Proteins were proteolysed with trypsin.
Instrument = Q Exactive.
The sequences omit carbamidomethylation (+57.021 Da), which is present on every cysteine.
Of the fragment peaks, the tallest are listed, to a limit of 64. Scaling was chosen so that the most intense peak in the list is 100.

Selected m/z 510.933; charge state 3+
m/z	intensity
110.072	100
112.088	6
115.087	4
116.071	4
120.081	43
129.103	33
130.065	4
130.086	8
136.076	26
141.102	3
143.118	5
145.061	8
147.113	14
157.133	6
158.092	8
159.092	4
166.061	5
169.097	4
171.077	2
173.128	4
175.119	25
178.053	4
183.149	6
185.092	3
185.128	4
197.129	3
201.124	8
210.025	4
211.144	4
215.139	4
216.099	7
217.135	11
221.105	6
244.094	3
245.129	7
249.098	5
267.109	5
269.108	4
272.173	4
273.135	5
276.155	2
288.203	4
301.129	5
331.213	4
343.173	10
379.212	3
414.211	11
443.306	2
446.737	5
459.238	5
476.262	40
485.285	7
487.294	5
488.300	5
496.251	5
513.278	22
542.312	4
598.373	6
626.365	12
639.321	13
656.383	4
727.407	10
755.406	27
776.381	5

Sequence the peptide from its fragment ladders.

The precursor is at m/z 510.933, its charge is 3+, and its neutral mass is 1529.777 Da.

From a start of water plus a proton (19.018), the y ions read from the C-terminal end:
y1 175.119: +156.101 = R
y3 379.212: +204.093 = a mass that would fit F + G
y4 476.262: +97.050 = P
y5 639.321: +163.059 = Y
y6 776.381: +137.060 = H
Delta (MH+ - last y): 754.40 = an unresolved gap

b ladder (N-terminus first), start = proton (1.007):
b ion 343.173: +342.166 = a mass that would fit R + W
b ion 414.211: +71.038 = A
b ion 513.278: +99.067 = V
b ion 626.365: +113.087 = L/I
b ion 755.406: +129.041 = E

Together the steps give <gap 342.166>AVLEHYP<gap 204.093>R, with each open stretch written as its mass. L stands for leucine or isoleucine, which have the same mass.

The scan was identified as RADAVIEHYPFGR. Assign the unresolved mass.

The gap of 342.166 is RAD, calculated 342.165.
The gap of 204.093 is FG, calculated 204.090.
Calculated mass 1529.774 Da; observed 1529.777 Da.

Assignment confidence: firm
Identified fragments: 110.072 imm H; 112.088 imm R-NH3; 120.081 imm F; 136.076 imm Y; 158.092 y1-NH3; 175.119 y1; 217.135 internal PF-CO; 245.129 internal PF; 249.098 internal EH-H2O; 267.109 internal EH; 273.135 internal HY-CO; 301.129 internal HY; 343.173 b3; 379.212 y3; 414.211 b4; 446.737 b8^2; 459.238 y4-NH3; 476.262 y4; 485.285 a5; 496.251 b5-NH3; 513.278 b5; 626.365 b6; 639.321 y5; 727.407 a7; 755.406 b7; 776.381 y6